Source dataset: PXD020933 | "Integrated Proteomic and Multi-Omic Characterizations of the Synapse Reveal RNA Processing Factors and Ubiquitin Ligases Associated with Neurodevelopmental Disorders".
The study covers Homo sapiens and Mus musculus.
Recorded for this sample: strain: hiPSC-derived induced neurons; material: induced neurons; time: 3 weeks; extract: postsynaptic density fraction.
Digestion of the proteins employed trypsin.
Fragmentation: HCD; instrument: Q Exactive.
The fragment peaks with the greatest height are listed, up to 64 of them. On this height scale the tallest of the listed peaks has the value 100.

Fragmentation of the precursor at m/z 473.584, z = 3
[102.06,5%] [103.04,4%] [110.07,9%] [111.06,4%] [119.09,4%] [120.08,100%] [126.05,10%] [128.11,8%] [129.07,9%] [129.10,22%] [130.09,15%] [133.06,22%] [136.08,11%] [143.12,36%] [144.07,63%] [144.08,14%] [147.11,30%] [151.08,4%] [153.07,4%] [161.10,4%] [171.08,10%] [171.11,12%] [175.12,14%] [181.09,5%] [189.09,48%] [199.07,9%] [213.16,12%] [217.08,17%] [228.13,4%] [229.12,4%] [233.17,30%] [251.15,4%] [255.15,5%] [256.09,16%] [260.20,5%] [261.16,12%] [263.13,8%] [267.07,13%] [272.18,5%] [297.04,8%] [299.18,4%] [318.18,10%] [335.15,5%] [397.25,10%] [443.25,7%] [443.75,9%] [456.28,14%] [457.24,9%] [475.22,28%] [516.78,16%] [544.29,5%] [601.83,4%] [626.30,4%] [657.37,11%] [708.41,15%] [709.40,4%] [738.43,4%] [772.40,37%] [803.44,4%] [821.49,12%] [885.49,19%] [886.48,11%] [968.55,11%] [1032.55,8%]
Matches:
1) DTGIFLDLM[+15.9949]HLK: 99%
Modified residues: oxidation on M9
Monoisotopic mass: 1417.7275 Da
Backbone bonds with an ion: 9 of 11
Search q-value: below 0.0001
Neutral mass: 1417.730 Da
Ion assignments:
110.07: immonium H
120.08: immonium F
129.10: y(1)-18
130.09: y(1)-17
143.12: internal GI-28
147.11: y(1)
171.11: internal GI
189.09: a(2)
199.07: b(2)-18
217.08: b(2)
229.12: internal LD
233.17: internal IF-28
251.15: internal HL
256.09: b(3)-18
260.20: y(2)
261.16: internal IF
318.18: internal GIF
397.25: y(3)
443.25: y(7)^2
516.78: y(8)^2
544.29: y(4)
601.83: y(10)^2
657.37: y(5)
772.40: y(6)
821.49: y(7)-64
885.49: y(7)
968.55: y(8)-64
1032.55: y(8)